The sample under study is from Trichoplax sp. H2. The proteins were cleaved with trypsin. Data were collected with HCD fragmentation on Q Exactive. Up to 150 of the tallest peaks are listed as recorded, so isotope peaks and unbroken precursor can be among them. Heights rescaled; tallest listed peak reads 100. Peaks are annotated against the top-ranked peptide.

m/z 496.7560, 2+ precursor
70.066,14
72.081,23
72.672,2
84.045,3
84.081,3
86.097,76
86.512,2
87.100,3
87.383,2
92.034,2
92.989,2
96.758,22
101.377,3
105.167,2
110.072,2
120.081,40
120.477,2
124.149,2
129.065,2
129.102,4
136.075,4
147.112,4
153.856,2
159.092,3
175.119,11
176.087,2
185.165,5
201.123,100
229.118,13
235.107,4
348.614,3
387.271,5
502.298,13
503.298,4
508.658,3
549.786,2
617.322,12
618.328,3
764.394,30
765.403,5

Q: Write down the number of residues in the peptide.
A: Residue count: 8.

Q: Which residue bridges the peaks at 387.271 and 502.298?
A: The observed gap, 115.027, agrees with the residue mass of aspartate (D), 115.027.

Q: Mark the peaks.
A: 175.12: y(1)+ | 387.27: y(3)+ | 502.30: y(4)+ | 617.32: y(5)+ | 764.39: y(6)+ | 229.12: b(2)+ | 201.12: a(2)+ | 72.08: Imm-V | 86.10: Imm-L/I | 120.08: Imm-F | 87.10: Imm-L/I isotope | 503.30: y(4)+ isotope | 618.33: y(5)+ isotope | 765.40: y(6)+ isotope

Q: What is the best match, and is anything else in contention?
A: DIFDDLVR (99%)